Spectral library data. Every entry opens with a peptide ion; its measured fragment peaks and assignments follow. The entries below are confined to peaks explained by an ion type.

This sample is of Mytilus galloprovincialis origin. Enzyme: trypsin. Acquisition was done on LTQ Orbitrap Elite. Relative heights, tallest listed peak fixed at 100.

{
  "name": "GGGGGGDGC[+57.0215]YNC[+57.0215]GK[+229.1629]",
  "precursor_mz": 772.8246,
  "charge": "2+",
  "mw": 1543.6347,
  "mzs": [115.050,136.076,172.072,218.059,229.093,230.077,230.170,278.113,286.114,287.098,325.125,343.136,376.274,433.297,440.152,497.171,593.328,690.341,707.370,853.406,870.434,1030.460,1087.487],
  "intensities": [16,13,15,9,23,8,38,6,11,13,6,8,20,70,15,7,78,11,100,8,89,23,26],
  "ann": ["b2","Imm-Y","b3","internal GC[+57.0215]","b4","internal GGD","intact tag","internal YN","b5","internal GGGD","b6-H2O","b6","y1","y2","b7-H2O","b8-H2O","y3","y4-NH3","y4","y5-NH3","y5","y6","y7"]
}
Estimated confidence: 99%

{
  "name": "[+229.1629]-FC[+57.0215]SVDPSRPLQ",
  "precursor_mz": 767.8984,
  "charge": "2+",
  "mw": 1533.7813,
  "mzs": [112.087,147.076,157.097,183.149,185.093,211.144,230.170,260.161,341.194,349.245,357.214,377.239,537.273,596.306,624.303,680.371,695.379,697.400,723.375,838.397,1158.555,1161.552],
  "intensities": [3,4,3,7,3,4,30,4,8,5,9,7,7,4,11,5,5,100,7,65,5,8],
  "ann": ["Imm-R-NH3","y1","internal PS-CO","internal PL-CO","internal PS","internal PL","intact tag","y2","internal PSR","a1","y3","b1","b2","a3","b3","y6-NH3","a4","y6","b4","b5","y10","b8-NH3"]
}
Estimated confidence: 99%

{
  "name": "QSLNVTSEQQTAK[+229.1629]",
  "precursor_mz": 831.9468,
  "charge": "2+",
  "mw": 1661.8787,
  "mzs": [198.088,201.124,216.098,228.135,230.170,311.172,315.165,329.183,376.276,425.215,426.198,443.227,447.313,525.267,548.362,659.399,676.418,786.462,787.452,804.476,933.521,1020.555,1121.600,1220.663],
  "intensities": [19,13,22,18,41,19,12,23,38,20,29,11,39,18,53,12,33,12,16,39,19,81,100,20],
  "ann": ["b2-H2O","internal SL","b2","internal LN","intact tag","b3-H2O","internal SLN","b3","y1","b4-H2O","b4-NH3","b4","y2","b5-NH3","y3","y4-NH3","y4","y5-H2O","y5-NH3","y5","y6","y7","y8","y9"]
}
Estimated confidence: 99%

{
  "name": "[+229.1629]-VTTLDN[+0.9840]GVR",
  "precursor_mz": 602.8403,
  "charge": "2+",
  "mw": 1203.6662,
  "mzs": [175.119,230.170,301.244,314.183,329.239,331.209,429.209,430.288,446.236,531.334,644.419,759.445,874.475,876.442,931.493],
  "intensities": [47,64,20,10,15,100,13,8,34,13,10,40,27,19,20],
  "ann": ["y1","intact tag","a1","y3-NH3","b1","y3","y4-NH3","b2","y4","b3","b4","b5","b6","y8","b7"]
}
Estimated confidence: 99%